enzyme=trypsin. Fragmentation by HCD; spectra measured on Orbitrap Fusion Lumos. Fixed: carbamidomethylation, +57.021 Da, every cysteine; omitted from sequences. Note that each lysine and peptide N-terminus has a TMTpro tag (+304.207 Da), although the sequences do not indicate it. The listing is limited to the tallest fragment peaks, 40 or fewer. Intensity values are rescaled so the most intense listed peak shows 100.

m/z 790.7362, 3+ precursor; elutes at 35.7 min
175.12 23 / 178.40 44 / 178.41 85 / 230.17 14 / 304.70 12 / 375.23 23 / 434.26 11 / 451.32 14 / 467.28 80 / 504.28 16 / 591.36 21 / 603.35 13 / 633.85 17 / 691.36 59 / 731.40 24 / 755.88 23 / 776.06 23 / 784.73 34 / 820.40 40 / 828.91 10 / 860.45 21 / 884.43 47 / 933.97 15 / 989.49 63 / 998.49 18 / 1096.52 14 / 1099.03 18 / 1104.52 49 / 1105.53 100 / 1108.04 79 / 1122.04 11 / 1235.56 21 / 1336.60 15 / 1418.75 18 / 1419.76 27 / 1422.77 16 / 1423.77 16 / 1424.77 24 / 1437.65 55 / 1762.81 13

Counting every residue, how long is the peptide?
Length: 17 residues.

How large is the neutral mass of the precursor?
From (m/z − 1.00728) × 3 we get 2369.187 Da.

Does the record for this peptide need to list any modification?
No, none to report.

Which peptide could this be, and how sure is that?
FRPIDTTMDEEQVELSR (confident)

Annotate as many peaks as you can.
m/z 175.12: y1+
m/z 304.70: b2++
m/z 375.23: y3+
m/z 467.28: b5++
m/z 504.28: y4+
m/z 591.36: b2-NH3+
m/z 603.35: y5+
m/z 633.85: b8++
m/z 691.36: b9++
m/z 731.40: y6+
m/z 755.88: b10++
m/z 784.73: parent-H2O+++
m/z 820.40: b11++
m/z 860.45: y7+
m/z 884.43: b12++
m/z 933.97: b13++
m/z 989.49: y8+
m/z 998.49: b14++
m/z 1104.52: y9+
m/z 1235.56: y10+
m/z 1336.60: y11+
m/z 1437.65: y12+
m/z 1762.81: y15+

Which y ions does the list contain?
y1, y3, y4, y5, y6, y7, y8, y9, y10, y11, y12 and y15.

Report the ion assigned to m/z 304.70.
The signal at m/z 304.70 corresponds to b2++, namely the first 2 residues (FR), charge 2+.

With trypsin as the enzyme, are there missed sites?
None.